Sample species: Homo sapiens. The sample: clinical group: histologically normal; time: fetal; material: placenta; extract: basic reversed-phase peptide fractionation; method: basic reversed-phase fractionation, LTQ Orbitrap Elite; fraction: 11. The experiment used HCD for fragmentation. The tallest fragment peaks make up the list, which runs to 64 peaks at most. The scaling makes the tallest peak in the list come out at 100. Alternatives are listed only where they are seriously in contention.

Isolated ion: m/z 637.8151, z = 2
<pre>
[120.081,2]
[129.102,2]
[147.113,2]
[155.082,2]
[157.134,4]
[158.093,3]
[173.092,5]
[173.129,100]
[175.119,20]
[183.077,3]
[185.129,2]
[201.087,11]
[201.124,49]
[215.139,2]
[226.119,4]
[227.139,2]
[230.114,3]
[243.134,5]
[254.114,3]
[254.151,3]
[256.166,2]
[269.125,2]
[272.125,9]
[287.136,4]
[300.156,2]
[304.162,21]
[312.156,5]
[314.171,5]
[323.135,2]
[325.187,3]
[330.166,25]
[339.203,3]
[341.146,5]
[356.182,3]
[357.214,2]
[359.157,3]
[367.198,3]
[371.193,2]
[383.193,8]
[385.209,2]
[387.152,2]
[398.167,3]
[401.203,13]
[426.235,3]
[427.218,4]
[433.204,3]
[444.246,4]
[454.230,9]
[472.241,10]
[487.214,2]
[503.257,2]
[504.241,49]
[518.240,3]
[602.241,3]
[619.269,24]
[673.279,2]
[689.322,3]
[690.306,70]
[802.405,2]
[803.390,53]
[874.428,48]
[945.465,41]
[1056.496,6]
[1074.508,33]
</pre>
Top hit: SLEAAIADAEQ[Deamidated]R [confident]
Share of listed intensity explained: 91%
Protein match: Keratin, type II cytoskeletal 8 (KRT8, P05787)
Protein positions: 330-341
Taxon: Homo sapiens
Order not shown by the fragments: S1-L2
Peak labels:
<pre>
[120.081,2] [?]
[129.102,2] [?]
[147.113,2] [?]
[155.082,2] [?]
[157.134,4] [internal AI-CO]
[158.093,3] [y1-NH3]
[173.092,5] [internal EA-CO]
[173.129,100] [a2]
[175.119,20] [y1]
[183.077,3] [internal EA-H2O]
[185.129,2] [internal AI]
[201.087,11] [internal EA]
[201.124,49] [b2]
[215.139,2] [internal LE-CO]
[226.119,4] [?]
[227.139,2] [?]
[230.114,3] [?]
[243.134,5] [internal LE]
[254.114,3] [internal EAA-H2O]
[254.151,3] [?]
[256.166,2] [internal AAI]
[269.125,2] [?]
[272.125,9] [internal EAA]
[287.136,4] [y2-NH3]
[300.156,2] [internal IAD]
[304.162,21] [y2]
[312.156,5] [b3-H2O]
[314.171,5] [internal LEA]
[323.135,2] [?]
[325.187,3] [?]
[330.166,25] [b3]
[339.203,3] [?]
[341.146,5] [?]
[356.182,3] [?]
[357.214,2] [?]
[359.157,3] [?]
[367.198,3] [?]
[371.193,2] [internal AIAD]
[383.193,8] [b4-H2O]
[385.209,2] [internal LEAA]
[387.152,2] [internal ADAE]
[398.167,3] [?]
[401.203,13] [b4]
[426.235,3] [?]
[427.218,4] [?]
[433.204,3] [y3]
[444.246,4] [a5]
[454.230,9] [b5-H2O]
[472.241,10] [b5]
[487.214,2] [y4-NH3]
[503.257,2] [?]
[504.241,49] [y4]
[518.240,3] [?]
[602.241,3] [y5-NH3]
[619.269,24] [y5]
[673.279,2] [y6-NH3]
[689.322,3] [?]
[690.306,70] [y6]
[802.405,2] [?]
[803.390,53] [y7]
[874.428,48] [y8]
[945.465,41] [y9]
[1056.496,6] [y10-H2O]
[1074.508,33] [y10]
</pre>